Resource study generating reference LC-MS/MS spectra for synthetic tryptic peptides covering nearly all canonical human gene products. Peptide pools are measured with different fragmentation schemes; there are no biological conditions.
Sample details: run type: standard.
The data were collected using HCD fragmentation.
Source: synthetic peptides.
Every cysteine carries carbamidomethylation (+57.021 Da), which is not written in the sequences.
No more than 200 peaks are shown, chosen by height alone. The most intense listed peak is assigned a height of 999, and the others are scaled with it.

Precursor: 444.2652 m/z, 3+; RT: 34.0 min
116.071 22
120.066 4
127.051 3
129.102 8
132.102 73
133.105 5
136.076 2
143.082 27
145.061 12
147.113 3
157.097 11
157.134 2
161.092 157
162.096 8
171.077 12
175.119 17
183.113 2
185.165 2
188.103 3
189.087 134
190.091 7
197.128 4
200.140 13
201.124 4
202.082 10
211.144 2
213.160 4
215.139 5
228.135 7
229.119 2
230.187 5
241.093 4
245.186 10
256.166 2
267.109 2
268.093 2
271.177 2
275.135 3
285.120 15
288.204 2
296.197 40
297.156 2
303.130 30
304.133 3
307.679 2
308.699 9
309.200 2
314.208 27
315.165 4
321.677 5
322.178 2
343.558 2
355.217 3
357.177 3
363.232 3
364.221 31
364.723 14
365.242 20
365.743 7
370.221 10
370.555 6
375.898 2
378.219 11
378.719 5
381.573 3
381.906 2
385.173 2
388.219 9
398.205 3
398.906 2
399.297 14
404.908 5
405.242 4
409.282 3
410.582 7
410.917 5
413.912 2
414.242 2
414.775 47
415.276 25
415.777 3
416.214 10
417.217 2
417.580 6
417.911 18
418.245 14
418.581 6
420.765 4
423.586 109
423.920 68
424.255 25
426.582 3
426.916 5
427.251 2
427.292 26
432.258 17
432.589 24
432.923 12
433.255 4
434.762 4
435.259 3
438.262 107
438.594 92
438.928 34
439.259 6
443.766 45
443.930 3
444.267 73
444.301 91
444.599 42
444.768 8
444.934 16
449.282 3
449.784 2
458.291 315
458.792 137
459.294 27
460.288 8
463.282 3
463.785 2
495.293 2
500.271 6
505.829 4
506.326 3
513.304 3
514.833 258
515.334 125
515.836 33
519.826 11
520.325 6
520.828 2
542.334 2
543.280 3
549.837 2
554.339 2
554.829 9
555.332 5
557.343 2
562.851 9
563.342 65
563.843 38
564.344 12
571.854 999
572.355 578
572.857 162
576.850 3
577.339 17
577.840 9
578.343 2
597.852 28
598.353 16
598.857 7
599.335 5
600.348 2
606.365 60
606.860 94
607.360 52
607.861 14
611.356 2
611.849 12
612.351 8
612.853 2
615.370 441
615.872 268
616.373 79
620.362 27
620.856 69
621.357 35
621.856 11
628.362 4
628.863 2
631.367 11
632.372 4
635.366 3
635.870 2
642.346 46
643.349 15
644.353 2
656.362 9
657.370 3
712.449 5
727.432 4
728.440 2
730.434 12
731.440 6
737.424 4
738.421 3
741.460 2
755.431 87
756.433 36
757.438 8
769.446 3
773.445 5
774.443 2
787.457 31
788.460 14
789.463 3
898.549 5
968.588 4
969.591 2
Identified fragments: 175.119 y1 +R, 288.204 y2 +L, 460.288 y4 +TA, 308.699 y5 2+ +R, 365.242 y6 2+ +L, 414.775 y7 2+ +V, 458.291 y8 2+ +S, 514.833 y9 2+ +L, 343.558 y9 3+, 571.854 y10 2+ +N, 381.573 y10 3+, 615.370 y11 2+ +S, 410.582 y11 3+, 189.087 b2 +TS, 303.130 b3 +N, 416.214 b4 +L, 271.177 y2-NH3, 712.449 y6-NH3, 898.549 y8-NH3, 449.282 y8-H2O 2+, 505.829 y9-H2O 2+, 562.851 y10-H2O 2+, 563.342 y10-NH3 2+, 606.365 y11-H2O 2+, 606.860 y11-NH3 2+, 171.077 b2-H2O, 285.120 b3-H2O, 398.205 b4-H2O, 161.092 a2, 275.135 a3, 388.219 a4, 438.262 precursor-H2O 3+, 444.267 precursor 3+, 183.113 LS-H2O internal, 185.165 VL-CO internal, 200.140 NL-CO internal, 201.124 LS internal, 202.082 SN internal, 213.160 VL internal, 228.135 NL internal, 297.156 SNL-H2O internal, 315.165 SNL internal, 162.096 a2 isotope, 190.091 b2 isotope, 304.133 b3 isotope, 309.200 y5 2+ isotope, 365.743 y6 2+ isotope, 381.906 y10 3+ isotope, 410.917 y11 3+ isotope, 415.276 y7 2+ isotope, 415.777 y7 2+ 2nd isotope, 417.217 b4 isotope, 438.594 precursor-H2O 3+ isotope, 438.928 precursor-H2O 3+ 2nd isotope, 439.259 precursor-H2O 3+ 3rd isotope, 444.599 precursor 3+ isotope, 444.934 precursor 3+ 2nd isotope, 449.784 y8-H2O 2+ isotope, 458.792 y8 2+ isotope, 459.294 y8 2+ 2nd isotope, 506.326 y9-H2O 2+ isotope, 515.334 y9 2+ isotope, 515.836 y9 2+ 2nd isotope, 563.843 y10-NH3 2+ isotope, 564.344 y10-NH3 2+ 2nd isotope, 572.355 y10 2+ isotope, 572.857 y10 2+ 2nd isotope, 607.360 y11-NH3 2+ isotope, 607.861 y11-NH3 2+ 2nd isotope, 615.872 y11 2+ isotope, 616.373 y11 2+ 2nd isotope
Top hit: TSNLSVLRTALR, probability 99%
Modified residues: none | Measured neutral mass: 1329.774 Da | Stretches of unproven order: T9-A10